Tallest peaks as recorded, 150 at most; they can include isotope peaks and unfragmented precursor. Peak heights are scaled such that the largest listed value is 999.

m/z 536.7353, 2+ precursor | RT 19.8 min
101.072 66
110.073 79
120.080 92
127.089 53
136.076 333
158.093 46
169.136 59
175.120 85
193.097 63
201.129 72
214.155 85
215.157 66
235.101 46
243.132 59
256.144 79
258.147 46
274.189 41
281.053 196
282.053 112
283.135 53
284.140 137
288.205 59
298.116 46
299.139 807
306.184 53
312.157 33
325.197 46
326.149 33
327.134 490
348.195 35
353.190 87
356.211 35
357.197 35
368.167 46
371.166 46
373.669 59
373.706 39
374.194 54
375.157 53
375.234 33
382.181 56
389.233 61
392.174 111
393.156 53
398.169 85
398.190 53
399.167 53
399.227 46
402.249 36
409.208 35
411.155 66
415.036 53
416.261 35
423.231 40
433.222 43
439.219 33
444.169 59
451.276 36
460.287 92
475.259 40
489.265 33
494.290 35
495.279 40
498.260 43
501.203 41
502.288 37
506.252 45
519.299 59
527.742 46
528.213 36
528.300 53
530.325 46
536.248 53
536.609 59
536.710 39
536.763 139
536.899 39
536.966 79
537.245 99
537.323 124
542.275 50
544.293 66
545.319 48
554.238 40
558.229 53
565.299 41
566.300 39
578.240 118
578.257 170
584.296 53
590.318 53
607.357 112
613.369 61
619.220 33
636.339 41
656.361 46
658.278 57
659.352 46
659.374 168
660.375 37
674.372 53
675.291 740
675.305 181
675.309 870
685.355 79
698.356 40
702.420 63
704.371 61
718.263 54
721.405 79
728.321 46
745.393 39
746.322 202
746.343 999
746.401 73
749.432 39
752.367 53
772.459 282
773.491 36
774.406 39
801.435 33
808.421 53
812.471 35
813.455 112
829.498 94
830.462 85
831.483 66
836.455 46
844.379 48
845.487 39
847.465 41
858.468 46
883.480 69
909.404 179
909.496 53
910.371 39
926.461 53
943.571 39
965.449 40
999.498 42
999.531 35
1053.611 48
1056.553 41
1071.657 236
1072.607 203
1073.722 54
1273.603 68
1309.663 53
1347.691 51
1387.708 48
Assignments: 175.12 is y1, 392.17 is y3, 578.26 is y4, 675.31 is y5, 746.34 is y6, 373.67 is y6++, 909.40 is y7, 327.13 is b2, 398.17 is b3, 158.09 is y1-NH3, 658.28 is y5-NH3, 299.14 is a2, 527.74 is parent-H2O++, 444.17 is internal PWC[+57.0215], 136.08 is Imm-Y
Suggested sequence: YYAPWC[+57.0215]GR
Estimated probability: 99%
Chemical formula: C50H65N13O12S; Monoisotopic mass: 1071.4596 Da; Mass error: -3.3 ppm; Share of listed intensity explained: 27%; Bond coverage: 6 of 7; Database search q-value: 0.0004; Neutral mass: 1071.456 Da; Order taken from the database: C6-G7

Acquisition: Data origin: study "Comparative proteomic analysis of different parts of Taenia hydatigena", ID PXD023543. The specimen is from Taenia hydatigena. Proteolytic enzyme: trypsin. Spectrometer: TripleTOF 5600.